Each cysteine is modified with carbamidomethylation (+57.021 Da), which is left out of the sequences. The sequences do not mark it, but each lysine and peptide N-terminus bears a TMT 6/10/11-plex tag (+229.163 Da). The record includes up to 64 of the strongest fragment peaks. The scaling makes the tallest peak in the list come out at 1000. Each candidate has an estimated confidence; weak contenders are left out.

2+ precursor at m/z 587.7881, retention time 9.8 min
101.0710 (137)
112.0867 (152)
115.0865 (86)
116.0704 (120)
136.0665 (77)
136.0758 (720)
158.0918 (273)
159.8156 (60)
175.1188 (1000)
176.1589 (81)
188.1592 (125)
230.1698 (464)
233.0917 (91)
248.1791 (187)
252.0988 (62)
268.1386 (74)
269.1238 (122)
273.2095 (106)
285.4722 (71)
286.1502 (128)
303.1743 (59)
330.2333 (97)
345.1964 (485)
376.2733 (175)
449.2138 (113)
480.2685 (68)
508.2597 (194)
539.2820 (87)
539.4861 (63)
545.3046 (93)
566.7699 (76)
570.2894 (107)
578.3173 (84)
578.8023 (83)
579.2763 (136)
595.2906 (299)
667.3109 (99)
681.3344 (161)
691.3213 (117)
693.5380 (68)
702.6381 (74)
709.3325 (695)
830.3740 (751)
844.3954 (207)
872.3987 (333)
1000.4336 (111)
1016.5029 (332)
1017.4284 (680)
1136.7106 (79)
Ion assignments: 175.1188 [y1]; 303.1743 [y2]; 667.3109 [y5]; 830.3740 [y6]; 345.1964 [b1]; 508.2597 [b2]; 595.2906 [b3]; 709.3325 [b4]; 872.3987 [b5]; 158.0918 [y1-NH3]; 286.1502 [y2-NH3]; 449.2138 [y3-NH3]; 691.3213 [b4-H2O]; 480.2685 [a2]; 681.3344 [a4]; 844.3954 [a5]; 579.2763 [prec-NH3²⁺]; 101.0710 [Q immonium]; 112.0867 [R-NH3 immonium]; 136.0758 [Y immonium]; 230.1698 [cleaved tag]
Potential peptides:
#1 DYSNYQR (99%)
Bonds covered: 6 of 6; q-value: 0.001; Protein: Cell cycle associated protein 1 (CAPRIN1, Q5XNV3); Protein positions: 654-660; Residues whose order the peaks leave open: none

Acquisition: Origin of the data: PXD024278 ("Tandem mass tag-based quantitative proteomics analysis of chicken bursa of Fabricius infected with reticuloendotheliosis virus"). The sample material stems from Gallus gallus. Bursa ground in liquid nitrogen, TCA/acetone precipitation, SDS lysis, trypsin digestion, TMT labelling and pooling, high-pH reversed-phase fractionation into 6 fractions; nanoLC (EASY-nLC 1000) Q Exactive Plus DDA. Conditions of this sample: strain: specific-pathogen-free chicken; material: bursa of Fabricius; fraction: 8. Cleaved with trypsin. The instrument in this experiment was Q Exactive Plus; ions were fragmented by HCD.